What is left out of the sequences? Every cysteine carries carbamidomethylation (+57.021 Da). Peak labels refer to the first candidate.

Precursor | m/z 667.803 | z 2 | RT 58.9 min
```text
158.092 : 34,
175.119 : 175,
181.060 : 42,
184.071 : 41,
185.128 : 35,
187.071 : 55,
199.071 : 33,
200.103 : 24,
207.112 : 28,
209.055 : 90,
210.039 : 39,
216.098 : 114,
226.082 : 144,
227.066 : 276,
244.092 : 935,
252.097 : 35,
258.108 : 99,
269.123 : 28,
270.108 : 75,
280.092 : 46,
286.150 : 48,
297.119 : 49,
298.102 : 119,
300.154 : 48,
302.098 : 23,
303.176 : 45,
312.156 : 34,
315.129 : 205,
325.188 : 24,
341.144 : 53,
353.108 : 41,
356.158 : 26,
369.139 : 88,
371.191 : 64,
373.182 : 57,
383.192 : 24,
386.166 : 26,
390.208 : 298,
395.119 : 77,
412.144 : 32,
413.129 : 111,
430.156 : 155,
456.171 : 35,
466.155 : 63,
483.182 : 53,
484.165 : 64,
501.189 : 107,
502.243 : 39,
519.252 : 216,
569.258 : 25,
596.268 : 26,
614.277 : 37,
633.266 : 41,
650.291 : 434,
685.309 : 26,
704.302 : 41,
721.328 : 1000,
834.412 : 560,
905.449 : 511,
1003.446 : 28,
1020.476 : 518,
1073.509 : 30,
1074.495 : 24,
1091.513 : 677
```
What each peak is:
- y6, 721.328
- b2, 244.092
- y10, 1091.513
- y7, 834.412
- y9, 1020.476
- y8, 905.449
- y5, 650.291
- y3, 390.208
- b2-NH3, 227.066
- y4, 519.252
- b3, 315.129
- y1, 175.119
- b4, 430.156
- b2-H2O, 226.082
- b3-NH3, 298.102
- a2, 216.098
- b4-NH3, 413.129
- b5, 501.189
- int. ADA, 258.108
- b5-NH3, 484.165
- int. ADAL, 371.191
- y3-NH3, 373.182
- int. AD, 187.071
- b5-H2O, 483.182
- b3-H2O, 297.119
- int. DAL, 300.154
- y2-NH3, 286.150
- y2, 303.176
- y5-NH3, 633.266
- y6-NH3, 704.302
- b6, 614.277
- int. AL, 185.128
- y1-NH3, 158.092
- b4-H2O, 412.144
- y10-H2O, 1073.509
- y9-NH3, 1003.446
- int. QADA, 386.166
- b7, 685.309
- b6-H2O, 596.268
- int. QA, 200.103
- y10-NH3, 1074.495
Suggested sequence: DQADALAMESQR
Posterior probability: 0.99
Backbone bonds with an ion: 10 of 11
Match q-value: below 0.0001
Source protein: Acetyl-CoA acyltransferase/thiolase (SPO2918, Q5LPD0)
Location: 164-175
Protein's organism: Ruegeria pomeroyi
Observed mass: 1333.591 Da
Residues whose order the peaks leave open: D1-Q2

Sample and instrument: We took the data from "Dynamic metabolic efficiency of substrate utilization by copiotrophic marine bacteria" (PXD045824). The study's record names Alteromonas macleodii and Ruegeria pomeroyi DSS-3. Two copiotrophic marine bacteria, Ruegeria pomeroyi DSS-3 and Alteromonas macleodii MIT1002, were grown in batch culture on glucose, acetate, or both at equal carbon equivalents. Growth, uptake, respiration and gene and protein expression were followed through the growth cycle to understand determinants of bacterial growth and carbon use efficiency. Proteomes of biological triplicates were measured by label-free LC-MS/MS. Recorded for this sample: strain: DSS-3; material: cells; medium: acetate. enzyme=trypsin. Analysis was carried out on Orbitrap Fusion.